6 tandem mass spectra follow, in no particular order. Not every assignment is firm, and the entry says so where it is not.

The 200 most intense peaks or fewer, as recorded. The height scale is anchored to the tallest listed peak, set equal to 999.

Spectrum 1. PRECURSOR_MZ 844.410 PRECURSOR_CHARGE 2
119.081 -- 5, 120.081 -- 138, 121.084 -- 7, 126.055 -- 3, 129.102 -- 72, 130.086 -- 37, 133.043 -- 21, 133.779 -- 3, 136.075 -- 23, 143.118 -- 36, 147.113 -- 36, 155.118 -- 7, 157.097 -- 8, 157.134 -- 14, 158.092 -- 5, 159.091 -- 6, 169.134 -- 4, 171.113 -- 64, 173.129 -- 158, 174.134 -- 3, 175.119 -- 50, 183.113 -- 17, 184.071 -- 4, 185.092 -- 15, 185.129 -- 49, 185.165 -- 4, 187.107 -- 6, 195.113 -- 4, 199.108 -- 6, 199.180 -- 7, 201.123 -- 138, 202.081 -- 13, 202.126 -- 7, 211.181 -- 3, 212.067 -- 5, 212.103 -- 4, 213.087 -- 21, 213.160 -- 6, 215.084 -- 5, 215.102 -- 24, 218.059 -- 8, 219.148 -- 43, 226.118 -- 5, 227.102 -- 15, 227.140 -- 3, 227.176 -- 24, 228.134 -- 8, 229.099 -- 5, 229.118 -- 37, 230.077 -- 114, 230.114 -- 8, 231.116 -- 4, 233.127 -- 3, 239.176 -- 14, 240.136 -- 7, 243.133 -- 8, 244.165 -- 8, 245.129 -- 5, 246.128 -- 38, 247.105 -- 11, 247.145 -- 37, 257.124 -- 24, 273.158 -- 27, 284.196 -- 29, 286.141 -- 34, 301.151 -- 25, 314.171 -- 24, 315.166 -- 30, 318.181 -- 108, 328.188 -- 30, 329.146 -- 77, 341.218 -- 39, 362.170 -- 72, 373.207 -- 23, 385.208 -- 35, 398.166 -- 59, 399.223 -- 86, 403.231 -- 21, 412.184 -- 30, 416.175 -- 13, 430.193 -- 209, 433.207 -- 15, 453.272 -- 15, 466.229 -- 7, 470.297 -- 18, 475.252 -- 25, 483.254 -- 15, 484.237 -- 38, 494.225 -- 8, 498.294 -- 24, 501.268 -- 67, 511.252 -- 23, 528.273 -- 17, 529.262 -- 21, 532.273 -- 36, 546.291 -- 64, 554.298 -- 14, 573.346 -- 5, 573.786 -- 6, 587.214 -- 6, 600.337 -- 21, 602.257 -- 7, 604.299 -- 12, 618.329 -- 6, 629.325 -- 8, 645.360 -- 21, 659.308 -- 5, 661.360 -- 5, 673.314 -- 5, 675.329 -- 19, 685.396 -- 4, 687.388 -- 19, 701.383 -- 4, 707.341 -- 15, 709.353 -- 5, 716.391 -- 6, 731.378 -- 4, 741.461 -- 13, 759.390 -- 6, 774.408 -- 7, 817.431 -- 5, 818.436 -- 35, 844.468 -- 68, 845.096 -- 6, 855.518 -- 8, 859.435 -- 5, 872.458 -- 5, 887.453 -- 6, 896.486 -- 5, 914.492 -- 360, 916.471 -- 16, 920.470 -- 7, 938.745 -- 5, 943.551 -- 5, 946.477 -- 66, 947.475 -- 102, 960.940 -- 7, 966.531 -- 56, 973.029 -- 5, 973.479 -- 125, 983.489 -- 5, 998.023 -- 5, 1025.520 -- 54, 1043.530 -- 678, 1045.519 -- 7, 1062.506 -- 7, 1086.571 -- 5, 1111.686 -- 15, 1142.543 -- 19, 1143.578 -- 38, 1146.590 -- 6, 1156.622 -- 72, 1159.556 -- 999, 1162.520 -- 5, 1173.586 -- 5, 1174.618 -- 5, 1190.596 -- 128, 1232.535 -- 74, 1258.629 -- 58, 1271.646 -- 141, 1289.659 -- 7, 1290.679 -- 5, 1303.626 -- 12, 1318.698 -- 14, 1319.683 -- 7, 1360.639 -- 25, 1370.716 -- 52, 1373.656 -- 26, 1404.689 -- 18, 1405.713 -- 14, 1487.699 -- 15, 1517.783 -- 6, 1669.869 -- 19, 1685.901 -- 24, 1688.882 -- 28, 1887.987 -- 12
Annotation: 175.119 (y1) | 573.346 (y4) | 687.388 (y5) | 818.436 (y6) | 947.475 (y7) | 1062.506 (y8) | 1159.556 (y9) | 1258.629 (y10) | 1373.656 (y11) | 1487.699 (y12) | 201.123 (b2) | 315.166 (b3) | 430.193 (b4) | 529.262 (b5) | 158.092 (y1-NH3) | 1142.543 (y9-NH3) | 183.113 (b2-H2O) | 412.184 (b4-H2O) | 511.252 (b5-H2O) | 173.129 (a2) | 501.268 (a5) | 329.146 (internal NDV) | 587.214 (internal PDEMN) | 159.091 (Imm-W) | 174.134 (a2 isotope) | 202.126 (b2 isotope)
Likeliest peptide: SINDVPDEMNWVIR (near certain, 99%)
Modified residues: none
Source protein: Counting factor associated protein D (NEMVEDRAFT_v1g185623, A7S4P4)
Species: Nematostella vectensis
Measured neutral mass: 1686.805 Da

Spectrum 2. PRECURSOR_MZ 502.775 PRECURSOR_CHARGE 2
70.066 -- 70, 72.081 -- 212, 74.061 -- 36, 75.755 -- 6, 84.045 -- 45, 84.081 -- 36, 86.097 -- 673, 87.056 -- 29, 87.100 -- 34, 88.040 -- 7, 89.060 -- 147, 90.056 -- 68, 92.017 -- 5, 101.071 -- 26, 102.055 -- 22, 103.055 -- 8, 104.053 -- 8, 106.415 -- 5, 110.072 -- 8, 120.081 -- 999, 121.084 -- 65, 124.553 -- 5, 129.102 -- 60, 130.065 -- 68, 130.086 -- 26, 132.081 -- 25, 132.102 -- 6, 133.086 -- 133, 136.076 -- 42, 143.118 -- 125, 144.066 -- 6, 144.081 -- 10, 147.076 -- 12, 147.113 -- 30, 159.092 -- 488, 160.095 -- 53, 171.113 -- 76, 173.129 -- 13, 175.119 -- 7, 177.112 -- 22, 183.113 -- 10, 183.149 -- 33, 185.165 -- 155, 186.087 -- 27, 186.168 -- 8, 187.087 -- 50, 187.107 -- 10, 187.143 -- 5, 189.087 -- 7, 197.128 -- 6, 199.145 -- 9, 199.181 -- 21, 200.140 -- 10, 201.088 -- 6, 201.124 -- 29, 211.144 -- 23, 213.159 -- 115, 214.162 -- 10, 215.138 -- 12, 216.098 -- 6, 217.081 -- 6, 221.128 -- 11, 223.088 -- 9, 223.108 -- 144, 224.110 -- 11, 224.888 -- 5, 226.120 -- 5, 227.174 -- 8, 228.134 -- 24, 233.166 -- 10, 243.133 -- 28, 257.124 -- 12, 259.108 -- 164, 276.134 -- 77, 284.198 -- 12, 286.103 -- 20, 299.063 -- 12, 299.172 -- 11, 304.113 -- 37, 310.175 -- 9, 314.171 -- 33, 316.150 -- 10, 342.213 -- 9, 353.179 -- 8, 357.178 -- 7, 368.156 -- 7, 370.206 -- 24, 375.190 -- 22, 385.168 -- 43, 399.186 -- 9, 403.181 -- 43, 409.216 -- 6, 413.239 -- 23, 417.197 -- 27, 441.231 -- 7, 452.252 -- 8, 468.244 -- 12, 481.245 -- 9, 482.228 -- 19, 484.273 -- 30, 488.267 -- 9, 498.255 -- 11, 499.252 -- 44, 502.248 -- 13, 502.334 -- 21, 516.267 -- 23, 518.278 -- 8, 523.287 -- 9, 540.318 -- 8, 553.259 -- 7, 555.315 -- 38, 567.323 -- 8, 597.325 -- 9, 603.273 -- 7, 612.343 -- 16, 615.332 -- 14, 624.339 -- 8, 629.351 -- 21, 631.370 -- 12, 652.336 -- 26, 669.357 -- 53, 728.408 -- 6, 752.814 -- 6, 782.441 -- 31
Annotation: 223.108 (y2) | 171.113 (b2) | 284.198 (b3) | 413.239 (b4) | 484.273 (b5) | 555.315 (b6) | 669.357 (b7) | 782.441 (b8) | 652.336 (b7-NH3) | 143.118 (a2) | 185.165 (internal VI-CO) | 186.087 (internal AN) | 200.140 (internal NL-CO) | 201.088 (internal EA) | 213.159 (internal VI) | 215.138 (internal IE-CO) | 228.134 (internal NL) | 243.133 (internal IE) | 257.124 (internal AAN) | 299.172 (internal ANL) | 314.171 (internal IEA) | 370.206 (internal AANL) | 72.081 (Imm-V) | 84.045 (Imm-E-H2O) | 86.097 (Imm-L/I) | 87.056 (Imm-N) | 102.055 (Imm-E) | 120.081 (Imm-F) | 87.100 (Imm-L/I isotope) | 121.084 (Imm-F isotope) | 186.168 (internal VI-CO isotope) | 214.162 (internal VI isotope) | 224.110 (y2 isotope)
Likeliest peptide: AVIEAANLFG (likely, 80%)
Measured neutral mass: 1003.535 Da

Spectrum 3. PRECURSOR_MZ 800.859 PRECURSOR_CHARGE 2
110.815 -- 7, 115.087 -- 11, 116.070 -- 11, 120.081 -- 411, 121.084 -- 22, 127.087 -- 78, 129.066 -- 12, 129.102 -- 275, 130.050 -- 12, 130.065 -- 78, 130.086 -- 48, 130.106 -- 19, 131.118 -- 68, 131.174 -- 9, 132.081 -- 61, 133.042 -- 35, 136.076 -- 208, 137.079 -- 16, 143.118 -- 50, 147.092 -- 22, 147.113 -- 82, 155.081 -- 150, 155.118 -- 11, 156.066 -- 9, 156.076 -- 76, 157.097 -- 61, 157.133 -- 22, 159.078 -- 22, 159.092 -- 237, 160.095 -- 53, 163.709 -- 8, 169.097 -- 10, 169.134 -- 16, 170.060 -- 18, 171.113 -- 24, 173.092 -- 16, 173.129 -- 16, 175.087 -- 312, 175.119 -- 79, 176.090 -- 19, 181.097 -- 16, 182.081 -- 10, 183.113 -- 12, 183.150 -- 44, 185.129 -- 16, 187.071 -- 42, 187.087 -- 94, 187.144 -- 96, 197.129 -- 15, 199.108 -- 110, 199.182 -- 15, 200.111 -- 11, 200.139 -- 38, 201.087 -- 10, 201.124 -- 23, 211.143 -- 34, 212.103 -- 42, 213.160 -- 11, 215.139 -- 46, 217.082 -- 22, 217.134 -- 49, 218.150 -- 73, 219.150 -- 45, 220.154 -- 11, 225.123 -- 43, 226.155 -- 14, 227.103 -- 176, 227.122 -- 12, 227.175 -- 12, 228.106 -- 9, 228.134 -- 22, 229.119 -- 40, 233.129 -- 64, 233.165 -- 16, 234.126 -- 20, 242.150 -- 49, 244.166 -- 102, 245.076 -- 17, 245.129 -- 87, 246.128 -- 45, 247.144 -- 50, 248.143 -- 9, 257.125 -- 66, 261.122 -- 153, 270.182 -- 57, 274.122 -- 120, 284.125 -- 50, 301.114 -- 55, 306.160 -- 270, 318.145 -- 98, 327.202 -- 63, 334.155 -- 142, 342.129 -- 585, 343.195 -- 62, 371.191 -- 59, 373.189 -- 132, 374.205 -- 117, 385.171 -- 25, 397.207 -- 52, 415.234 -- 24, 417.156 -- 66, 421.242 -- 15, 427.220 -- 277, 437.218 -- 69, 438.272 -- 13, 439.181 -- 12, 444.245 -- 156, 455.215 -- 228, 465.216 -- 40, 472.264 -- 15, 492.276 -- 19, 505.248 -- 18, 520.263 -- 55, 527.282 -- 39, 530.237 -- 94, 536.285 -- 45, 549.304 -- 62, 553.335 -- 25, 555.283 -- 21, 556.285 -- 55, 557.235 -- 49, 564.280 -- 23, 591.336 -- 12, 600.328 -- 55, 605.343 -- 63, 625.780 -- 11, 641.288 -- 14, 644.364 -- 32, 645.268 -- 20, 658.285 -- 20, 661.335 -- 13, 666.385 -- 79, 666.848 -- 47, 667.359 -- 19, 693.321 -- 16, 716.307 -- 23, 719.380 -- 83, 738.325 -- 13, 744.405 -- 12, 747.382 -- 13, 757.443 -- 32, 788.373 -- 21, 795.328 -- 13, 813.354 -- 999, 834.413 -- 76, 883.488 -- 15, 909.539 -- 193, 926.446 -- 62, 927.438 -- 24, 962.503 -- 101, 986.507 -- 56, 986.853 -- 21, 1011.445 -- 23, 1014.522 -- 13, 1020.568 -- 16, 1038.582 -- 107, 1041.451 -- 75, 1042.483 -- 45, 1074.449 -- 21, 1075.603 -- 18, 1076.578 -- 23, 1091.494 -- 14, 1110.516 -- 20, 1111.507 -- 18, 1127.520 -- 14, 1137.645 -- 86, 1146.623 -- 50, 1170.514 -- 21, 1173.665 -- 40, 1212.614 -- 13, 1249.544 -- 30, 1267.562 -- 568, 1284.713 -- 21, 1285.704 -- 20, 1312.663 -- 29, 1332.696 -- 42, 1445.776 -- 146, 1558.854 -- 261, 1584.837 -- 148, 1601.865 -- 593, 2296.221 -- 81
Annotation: 156.076 (y1) | 257.125 (y2) | 417.156 (y3) | 530.237 (y4) | 645.268 (y5) | 716.307 (y6) | 813.354 (y7) | 926.446 (y8) | 1041.451 (y9) | 1170.514 (y10) | 1267.562 (y11) | 334.155 (b2) | 788.373 (b6) | 1249.544 (y11-H2O) | 306.160 (a2) | 284.125 (internal PAD) | 342.129 (internal PED) | 397.207 (internal DIPA) | 455.215 (internal PEDI) | 557.235 (internal PADLC[+57.0215]) | 658.285 (internal PADLC[+57.0215]T) | 120.081 (Imm-F) | 133.042 (Imm-C(cam)) | 159.092 (Imm-W) | 121.084 (Imm-F isotope) | 160.095 (Imm-W isotope)
Likeliest peptide: FWPEDIPADLC[+57.0215]TH (near certain, 99%)
Modified residues: carbamidomethylation on C11
Measured neutral mass: 1599.703 Da

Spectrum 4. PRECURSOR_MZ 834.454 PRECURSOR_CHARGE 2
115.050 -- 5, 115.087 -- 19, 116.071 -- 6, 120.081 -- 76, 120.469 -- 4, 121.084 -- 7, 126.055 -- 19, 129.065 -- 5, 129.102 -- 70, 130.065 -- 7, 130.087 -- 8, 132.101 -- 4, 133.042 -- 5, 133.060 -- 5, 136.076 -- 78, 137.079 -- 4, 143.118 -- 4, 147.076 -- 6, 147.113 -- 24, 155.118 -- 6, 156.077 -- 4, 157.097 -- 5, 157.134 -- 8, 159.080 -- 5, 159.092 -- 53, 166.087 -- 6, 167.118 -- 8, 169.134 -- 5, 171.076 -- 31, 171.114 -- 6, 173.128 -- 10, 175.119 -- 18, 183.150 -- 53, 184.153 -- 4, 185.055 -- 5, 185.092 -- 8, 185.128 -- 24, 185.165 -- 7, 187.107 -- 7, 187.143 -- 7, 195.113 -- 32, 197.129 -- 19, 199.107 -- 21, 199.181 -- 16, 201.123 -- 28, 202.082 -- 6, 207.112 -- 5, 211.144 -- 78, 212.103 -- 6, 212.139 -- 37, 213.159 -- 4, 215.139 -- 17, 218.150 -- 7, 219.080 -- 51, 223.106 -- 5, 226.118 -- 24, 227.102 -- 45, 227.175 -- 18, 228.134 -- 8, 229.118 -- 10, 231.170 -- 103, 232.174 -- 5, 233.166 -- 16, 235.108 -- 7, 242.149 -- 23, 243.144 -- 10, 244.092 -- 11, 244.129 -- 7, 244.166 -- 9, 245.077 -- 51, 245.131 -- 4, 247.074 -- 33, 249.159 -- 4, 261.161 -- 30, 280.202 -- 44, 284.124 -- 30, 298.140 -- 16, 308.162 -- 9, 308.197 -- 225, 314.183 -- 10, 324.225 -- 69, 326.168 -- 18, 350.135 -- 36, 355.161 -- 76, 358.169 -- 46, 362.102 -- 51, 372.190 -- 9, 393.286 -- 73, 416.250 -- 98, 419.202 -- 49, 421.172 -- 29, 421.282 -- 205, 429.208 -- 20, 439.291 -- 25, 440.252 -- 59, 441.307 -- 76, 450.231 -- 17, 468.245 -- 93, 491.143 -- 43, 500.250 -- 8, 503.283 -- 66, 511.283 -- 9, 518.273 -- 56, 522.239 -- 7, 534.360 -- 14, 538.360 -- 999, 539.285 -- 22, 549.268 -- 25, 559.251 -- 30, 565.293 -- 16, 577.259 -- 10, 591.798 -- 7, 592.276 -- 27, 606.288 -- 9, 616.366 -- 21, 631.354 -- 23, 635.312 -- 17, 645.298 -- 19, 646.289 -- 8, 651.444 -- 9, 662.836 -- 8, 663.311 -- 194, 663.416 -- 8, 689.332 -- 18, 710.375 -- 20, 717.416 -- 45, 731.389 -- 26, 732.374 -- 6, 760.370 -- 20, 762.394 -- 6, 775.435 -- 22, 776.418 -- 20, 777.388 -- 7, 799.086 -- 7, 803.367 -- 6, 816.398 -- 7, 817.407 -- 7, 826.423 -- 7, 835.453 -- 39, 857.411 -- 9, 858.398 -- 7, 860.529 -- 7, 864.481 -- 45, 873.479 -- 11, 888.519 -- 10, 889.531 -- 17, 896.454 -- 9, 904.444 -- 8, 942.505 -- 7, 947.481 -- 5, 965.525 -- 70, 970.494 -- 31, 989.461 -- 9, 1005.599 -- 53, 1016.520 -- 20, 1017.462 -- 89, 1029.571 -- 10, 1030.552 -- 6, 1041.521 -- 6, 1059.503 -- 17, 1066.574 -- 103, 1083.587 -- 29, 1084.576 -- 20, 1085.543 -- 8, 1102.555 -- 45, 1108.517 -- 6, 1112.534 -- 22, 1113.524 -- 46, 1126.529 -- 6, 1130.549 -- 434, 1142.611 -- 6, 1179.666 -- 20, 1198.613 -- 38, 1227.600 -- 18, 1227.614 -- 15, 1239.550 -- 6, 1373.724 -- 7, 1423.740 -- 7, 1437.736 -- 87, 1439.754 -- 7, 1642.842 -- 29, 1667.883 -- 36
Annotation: 231.170 (y2) | 441.307 (y4) | 538.360 (y5) | 651.444 (y6) | 1005.599 (y10) | 243.144 (b2) | 358.169 (b3) | 592.276 (b5) | 663.311 (b6) | 760.370 (b7) | 1017.462 (b10) | 1130.549 (b11) | 1227.600 (b12) | 662.836 (b13(2+)) | 1437.736 (b14) | 213.159 (y2-H2O) | 226.118 (b2-NH3) | 645.298 (b6-H2O) | 646.289 (b6-NH3) | 1112.534 (b11-H2O) | 1113.524 (b11-NH3) | 635.312 (a6) | 1102.555 (a11) | 129.065 (internal GA) | 157.134 (internal AL-CO) | 167.118 (internal PP-CO) | 183.150 (internal LP-CO) | 185.128 (internal AL) | 195.113 (internal PP) | 199.107 (internal PE-CO) | 199.181 (internal LL-CO) | 207.112 (internal YA-CO) | 211.144 (internal LP) | 227.102 (internal PE) | 227.175 (internal LL) | 235.108 (internal YA) | 242.149 (internal GAL) | 244.129 (internal KD) | 284.124 (internal PEG) | 298.140 (internal APE) | 308.197 (internal LPP) | 350.135 (internal DYA) | 355.161 (internal APEG) | 421.172 (internal DYAA) | 421.282 (internal LPPL) | 468.245 (internal PEGAL) | 136.076 (Imm-Y) | 137.079 (Imm-Y isotope) | 184.153 (internal LP-CO isotope) | 232.174 (y2 isotope)
Likeliest peptide: NKDYAAPEGALPPLLV (near certain, 98%)
Modified residues: none
Source protein: Peptidase S9 prolyl oligopeptidase catalytic domain-containing protein (NEMVEDRAFT_v1g163628, A7RWV1)
Species: Nematostella vectensis
Measured neutral mass: 1666.893 Da

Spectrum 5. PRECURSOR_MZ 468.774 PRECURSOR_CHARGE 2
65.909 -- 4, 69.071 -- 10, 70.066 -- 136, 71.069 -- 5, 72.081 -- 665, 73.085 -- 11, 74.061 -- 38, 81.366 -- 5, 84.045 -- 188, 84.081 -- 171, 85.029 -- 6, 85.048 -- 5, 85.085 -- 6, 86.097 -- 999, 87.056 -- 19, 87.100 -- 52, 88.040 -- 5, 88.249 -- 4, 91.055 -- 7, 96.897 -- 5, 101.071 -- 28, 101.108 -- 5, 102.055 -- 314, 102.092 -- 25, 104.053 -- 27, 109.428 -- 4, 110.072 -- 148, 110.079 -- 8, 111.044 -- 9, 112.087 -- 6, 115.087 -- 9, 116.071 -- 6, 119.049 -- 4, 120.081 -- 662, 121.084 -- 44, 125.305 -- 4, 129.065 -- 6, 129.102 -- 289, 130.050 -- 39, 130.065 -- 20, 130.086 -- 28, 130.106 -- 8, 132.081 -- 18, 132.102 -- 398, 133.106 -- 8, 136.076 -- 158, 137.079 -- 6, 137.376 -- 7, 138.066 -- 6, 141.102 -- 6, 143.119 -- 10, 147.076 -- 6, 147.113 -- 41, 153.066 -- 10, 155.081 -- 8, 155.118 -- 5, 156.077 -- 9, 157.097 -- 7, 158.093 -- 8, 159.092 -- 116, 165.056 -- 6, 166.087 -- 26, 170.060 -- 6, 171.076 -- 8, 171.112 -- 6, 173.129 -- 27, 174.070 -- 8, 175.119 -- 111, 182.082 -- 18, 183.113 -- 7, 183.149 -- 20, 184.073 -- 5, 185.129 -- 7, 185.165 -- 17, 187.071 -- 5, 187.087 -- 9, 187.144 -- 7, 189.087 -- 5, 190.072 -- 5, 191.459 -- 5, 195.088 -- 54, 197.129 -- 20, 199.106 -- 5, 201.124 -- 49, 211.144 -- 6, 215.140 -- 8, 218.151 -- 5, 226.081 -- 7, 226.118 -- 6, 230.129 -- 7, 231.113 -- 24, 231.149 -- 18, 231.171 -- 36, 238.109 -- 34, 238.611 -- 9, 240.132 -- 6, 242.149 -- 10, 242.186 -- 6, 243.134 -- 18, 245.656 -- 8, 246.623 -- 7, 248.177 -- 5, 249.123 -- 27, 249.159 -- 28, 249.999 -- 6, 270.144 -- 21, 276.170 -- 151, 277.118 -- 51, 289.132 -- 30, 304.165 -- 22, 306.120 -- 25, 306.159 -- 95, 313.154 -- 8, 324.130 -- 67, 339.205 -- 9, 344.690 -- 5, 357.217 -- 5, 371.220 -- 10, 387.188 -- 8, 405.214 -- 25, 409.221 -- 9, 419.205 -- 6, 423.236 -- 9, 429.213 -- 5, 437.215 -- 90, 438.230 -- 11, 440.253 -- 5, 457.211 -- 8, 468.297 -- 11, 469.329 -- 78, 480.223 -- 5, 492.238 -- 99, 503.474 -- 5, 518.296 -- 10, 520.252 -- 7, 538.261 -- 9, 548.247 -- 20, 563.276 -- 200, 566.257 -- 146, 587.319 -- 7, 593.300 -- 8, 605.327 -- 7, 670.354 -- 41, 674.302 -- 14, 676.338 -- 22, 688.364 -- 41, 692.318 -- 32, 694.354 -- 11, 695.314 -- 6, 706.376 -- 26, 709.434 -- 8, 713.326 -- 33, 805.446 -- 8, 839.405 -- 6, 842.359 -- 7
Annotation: 132.102 (y1) | 231.171 (y2) | 276.170 (b2) | 405.214 (b3) | 518.296 (b4) | 605.327 (b5) | 706.376 (b6) | 805.446 (b7) | 587.319 (b5-H2O) | 688.364 (b6-H2O) | 344.690 (b6-H2O(2+)) | 101.108 (a1) | 248.177 (a2) | 171.076 (internal ST-H2O) | 173.129 (internal IS-CO) | 183.113 (internal IS-H2O) | 189.087 (internal ST) | 201.124 (internal IS) | 215.140 (internal EI-CO) | 243.134 (internal EI) | 249.123 (internal FE-CO) | 277.118 (internal FE) | 72.081 (Imm-V) | 74.061 (Imm-T) | 84.045 (Imm-E-H2O) | 84.081 (Imm-K-NH3) | 86.097 (Imm-L/I) | 102.055 (Imm-E) | 120.081 (Imm-F) | 73.085 (Imm-V isotope) | 85.048 (Imm-E-H2O isotope) | 85.085 (Imm-K-NH3 isotope) | 87.100 (Imm-L/I isotope) | 121.084 (Imm-F isotope) | 133.106 (y1 isotope)
Likeliest peptide: KFEISTVL (toss-up, 50%)
Measured neutral mass: 935.533 Da

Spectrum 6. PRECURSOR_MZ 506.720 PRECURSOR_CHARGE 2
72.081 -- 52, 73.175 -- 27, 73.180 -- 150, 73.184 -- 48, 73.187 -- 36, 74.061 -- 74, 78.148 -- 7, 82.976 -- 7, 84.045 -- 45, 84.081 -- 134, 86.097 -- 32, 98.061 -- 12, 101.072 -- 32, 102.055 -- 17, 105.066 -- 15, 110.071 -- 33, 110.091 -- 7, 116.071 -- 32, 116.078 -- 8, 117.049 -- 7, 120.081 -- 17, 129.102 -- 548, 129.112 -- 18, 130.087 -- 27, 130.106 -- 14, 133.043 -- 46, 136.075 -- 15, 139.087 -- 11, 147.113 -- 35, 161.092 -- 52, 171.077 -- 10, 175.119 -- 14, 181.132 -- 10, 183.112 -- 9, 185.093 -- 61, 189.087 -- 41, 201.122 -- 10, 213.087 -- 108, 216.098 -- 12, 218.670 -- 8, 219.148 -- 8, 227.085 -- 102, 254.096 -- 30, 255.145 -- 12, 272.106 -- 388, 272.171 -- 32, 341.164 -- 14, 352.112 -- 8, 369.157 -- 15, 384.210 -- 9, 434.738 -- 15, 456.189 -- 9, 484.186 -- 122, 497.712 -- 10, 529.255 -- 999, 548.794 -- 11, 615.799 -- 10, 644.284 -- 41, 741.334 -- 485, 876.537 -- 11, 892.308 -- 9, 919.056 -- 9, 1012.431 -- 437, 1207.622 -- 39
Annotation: 175.119 (y1) | 272.171 (y2) | 529.255 (y4) | 644.284 (y5) | 741.334 (y6) | 272.106 (b2) | 369.157 (b3) | 484.186 (b4) | 255.145 (y2-NH3) | 254.096 (b2-H2O) | 341.164 (a3) | 456.189 (a4) | 497.712 (precursor-H2O(2+)) | 1012.431 (precursor) | 185.093 (internal PD-CO) | 213.087 (internal PD) | 84.081 (Imm-K-NH3) | 129.112 (Imm-R) | 133.043 (Imm-C(cam))
Likeliest peptide: C[+39.9949]KPDPC[+57.0215]PR (likely, 75%)
Measured neutral mass: 1011.425 Da

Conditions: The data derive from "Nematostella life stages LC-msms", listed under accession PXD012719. The sample was prepared from Nematostella vectensis. Eggs dejellied with cysteine; lysis in 8 M urea/ammonium bicarbonate, DTT/iodoacetamide, trypsin digestion, C18 StageTip desalting; nanoUHPLC 180-min gradient on 50 cm PepMap C18, Q Exactive Plus, data-dependent top-15 HCD. For digestion, trypsin was used. Multiply charged fragments may be listed at their singly charged m/z, since the data were charge-deconvoluted.